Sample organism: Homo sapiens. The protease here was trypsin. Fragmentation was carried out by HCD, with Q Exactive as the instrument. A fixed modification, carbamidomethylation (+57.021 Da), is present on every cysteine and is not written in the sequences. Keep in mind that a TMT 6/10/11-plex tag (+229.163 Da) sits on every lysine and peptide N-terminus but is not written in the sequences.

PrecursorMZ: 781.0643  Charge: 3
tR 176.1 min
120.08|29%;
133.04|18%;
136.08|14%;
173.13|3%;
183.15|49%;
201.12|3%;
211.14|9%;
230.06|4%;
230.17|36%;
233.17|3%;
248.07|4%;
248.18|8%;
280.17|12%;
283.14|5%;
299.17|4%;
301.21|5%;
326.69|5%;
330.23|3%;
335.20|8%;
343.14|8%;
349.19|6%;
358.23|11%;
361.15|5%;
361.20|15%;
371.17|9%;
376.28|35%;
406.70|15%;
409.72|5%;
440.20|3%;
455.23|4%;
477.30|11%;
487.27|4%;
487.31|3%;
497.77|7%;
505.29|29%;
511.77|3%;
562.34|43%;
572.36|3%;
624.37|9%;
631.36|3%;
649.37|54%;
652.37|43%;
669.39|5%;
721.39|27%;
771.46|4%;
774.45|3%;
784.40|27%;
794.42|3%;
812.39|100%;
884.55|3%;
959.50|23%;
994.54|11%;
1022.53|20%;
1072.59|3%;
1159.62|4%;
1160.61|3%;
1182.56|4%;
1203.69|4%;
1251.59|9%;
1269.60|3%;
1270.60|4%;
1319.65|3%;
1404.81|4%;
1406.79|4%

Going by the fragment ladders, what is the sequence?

The precursor at m/z 781.0643 with charge 3+ has a neutral mass of 2340.171 Da.

y series (read from the C-terminus; start 19.018, water plus a proton):
y1 376.28: +357.26 = K(+229.16)
y ion 562.34: +186.06 = possibly W, or A + D, or E + G (order not shown)
y ion 649.37: +87.03 = S
y ion 959.50: +310.13 = possibly F + Y (order not shown)
y ion 1072.59: +113.09 = L/I
y ion 1159.62: +87.03 = S
y ion 1319.65: +160.03 = C(+57.02)
Gap from the last y ion to MH+: 1021.53 = an unread stretch

The b ions, taken from the N-terminus, build up from a proton (1.007):
b1 301.21: +300.20 = A with the terminal +229.16
b2 358.23: +57.02 = G
b3 505.29: +147.06 = F
b4 652.37: +147.08 = F
b5 812.39: +160.02 = C(+57.02)
b7 1022.53: +210.14 = possibly L/I + P (order not shown)
b8 1182.56: +160.03 = C(+57.02)
b9 1269.60: +87.04 = S

Result: AGFFC<210.14>CSL<310.13>S<186.06>K, incomplete where a mass is shown. Any L could be I.

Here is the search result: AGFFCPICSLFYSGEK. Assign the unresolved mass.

PI accounts for the 210.14 gap (calc. 210.137).
FY accounts for the 310.13 gap (calc. 310.132).
GE accounts for the 186.06 gap (calc. 186.064).
Total: 2340.169 Da calculated, 2340.171 Da from the precursor.

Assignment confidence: 99%
Assignments:
- 376.28: y1
- 562.34: y3
- 649.37: y4
- 959.50: y6
- 1072.59: y7
- 1159.62: y8
- 1319.65: y9
- 301.21: b1
- 358.23: b2
- 505.29: b3
- 652.37: b4
- 812.39: b5
- 1022.53: b7
- 1182.56: b8
- 1269.60: b9
- 487.31: y2-H2O
- 631.36: y4-H2O
- 794.42: y5-H2O
- 1251.59: b9-H2O
- 330.23: a2
- 477.30: a3
- 624.37: a4
- 784.40: a5
- 994.54: a7
- 173.13: int(SL-CO)
- 183.15: int(PI-CO)
- 201.12: int(SL)
- 211.14: int(PI)
- 230.06: int(CS-H2O)
- 248.07: int(CS)
- 343.14: int(ICS-H2O)
- 361.15: int(ICS)
- 371.17: int(CPI)
- 120.08: immonium F
- 133.04: immonium C(cam)
- 136.08: immonium Y
- 230.17: cleaved tag
- 1270.60: b9 isotope